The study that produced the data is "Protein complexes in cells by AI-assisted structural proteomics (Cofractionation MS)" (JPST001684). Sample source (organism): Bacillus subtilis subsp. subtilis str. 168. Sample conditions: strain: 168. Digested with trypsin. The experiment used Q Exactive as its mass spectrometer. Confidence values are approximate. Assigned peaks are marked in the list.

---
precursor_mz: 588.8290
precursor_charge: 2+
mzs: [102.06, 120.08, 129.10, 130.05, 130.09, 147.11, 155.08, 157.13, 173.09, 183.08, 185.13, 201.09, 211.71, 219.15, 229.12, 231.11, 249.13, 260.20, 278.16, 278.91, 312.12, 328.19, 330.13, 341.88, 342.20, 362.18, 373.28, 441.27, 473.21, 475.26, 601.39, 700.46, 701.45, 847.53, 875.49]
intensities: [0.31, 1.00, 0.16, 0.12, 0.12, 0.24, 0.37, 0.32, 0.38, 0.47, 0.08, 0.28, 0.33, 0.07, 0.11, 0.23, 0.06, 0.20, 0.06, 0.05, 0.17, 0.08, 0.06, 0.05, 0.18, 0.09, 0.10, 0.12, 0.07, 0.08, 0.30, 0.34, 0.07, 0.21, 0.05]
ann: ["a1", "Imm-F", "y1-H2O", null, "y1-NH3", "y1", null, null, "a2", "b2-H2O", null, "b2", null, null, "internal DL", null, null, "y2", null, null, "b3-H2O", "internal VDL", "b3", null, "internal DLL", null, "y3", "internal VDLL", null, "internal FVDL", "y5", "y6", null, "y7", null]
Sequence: EAEFVDLLIK
Probability: 99%
Calculated mass: 1175.6438 Da
Precursor mass error: -0.3 ppm
Matched intensity: 71%
Cleavages seen: 7 of 9
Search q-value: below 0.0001
Stretches of unproven order: E1-A2, D6-L7